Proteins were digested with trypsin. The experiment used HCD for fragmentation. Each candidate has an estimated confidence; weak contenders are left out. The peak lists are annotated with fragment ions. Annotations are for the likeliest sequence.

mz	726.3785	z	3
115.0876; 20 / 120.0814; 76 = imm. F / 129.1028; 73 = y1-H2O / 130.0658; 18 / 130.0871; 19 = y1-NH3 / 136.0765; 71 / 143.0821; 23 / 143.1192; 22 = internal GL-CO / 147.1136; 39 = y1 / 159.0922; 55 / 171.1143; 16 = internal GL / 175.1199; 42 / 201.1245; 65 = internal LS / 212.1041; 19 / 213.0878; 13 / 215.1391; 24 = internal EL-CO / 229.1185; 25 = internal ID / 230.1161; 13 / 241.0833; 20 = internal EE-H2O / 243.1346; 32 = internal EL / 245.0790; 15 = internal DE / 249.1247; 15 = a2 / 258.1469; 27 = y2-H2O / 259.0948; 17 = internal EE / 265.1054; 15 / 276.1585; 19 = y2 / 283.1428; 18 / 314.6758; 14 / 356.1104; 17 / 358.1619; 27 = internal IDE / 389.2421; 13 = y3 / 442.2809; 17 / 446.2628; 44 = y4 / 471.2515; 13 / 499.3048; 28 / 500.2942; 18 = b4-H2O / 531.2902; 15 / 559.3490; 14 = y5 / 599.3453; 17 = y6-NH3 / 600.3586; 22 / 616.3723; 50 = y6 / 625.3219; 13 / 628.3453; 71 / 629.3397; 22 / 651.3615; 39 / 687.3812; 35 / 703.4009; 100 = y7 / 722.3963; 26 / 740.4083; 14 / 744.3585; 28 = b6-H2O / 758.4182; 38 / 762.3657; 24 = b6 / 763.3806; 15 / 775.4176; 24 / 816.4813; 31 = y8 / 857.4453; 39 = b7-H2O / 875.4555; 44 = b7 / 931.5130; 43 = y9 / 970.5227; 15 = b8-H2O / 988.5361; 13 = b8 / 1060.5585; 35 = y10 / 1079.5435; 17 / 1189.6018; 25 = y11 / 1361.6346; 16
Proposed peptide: EFKIDELLEEDLSGLGLEK
Probability correct: 99%
PTMs: none | Molecular formula: C97H157N21O35 | Theoretical neutral mass: 2176.1151 Da | Mass error: -0.7 ppm | Intensity explained: 59% | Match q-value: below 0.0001 | Measured neutral mass: 2176.114 Da | Order taken from the database: E1-E6